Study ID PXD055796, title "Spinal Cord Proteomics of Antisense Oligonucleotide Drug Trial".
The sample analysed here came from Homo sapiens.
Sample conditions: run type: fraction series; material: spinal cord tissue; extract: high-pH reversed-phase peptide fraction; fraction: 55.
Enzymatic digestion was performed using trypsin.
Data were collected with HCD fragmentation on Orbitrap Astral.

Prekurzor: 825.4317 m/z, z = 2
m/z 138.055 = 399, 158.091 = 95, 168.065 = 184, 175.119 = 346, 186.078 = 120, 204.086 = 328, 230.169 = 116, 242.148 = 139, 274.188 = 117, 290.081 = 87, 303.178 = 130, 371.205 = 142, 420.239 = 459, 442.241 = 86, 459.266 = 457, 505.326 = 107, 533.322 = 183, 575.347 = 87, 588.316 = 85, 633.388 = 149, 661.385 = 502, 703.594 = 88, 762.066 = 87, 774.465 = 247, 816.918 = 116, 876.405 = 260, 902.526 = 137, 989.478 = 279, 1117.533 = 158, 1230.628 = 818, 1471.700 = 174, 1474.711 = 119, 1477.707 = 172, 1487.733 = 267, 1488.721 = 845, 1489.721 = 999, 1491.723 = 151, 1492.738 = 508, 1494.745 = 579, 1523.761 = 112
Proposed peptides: {"[+304.2071]-DLQLQC[+57.0215]EANVR": "99%"}
Calculated monoisotopic mass: 1648.8527 Da | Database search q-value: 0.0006 | Source protein: STE20-like serine/threonine-protein kinase (SLK, Q9H2G2) | Organism: Homo sapiens | Observed mass: 1648.849 Da
Peak labels:
y1-NH3 158.091
y1 175.119
internal LQ 242.148
y2 274.188
internal C[+57.0215]E 290.081
y3-NH3 371.205
b1 420.239
y4-NH3 442.241
y4 459.266
a2 505.326
b2 533.322
y5 588.316
a3 633.388
b3 661.385
b4 774.465
p-NH3(2+) 816.918
y7 876.405
b5 902.526
y8 989.478
y9 1117.533
y10 1230.628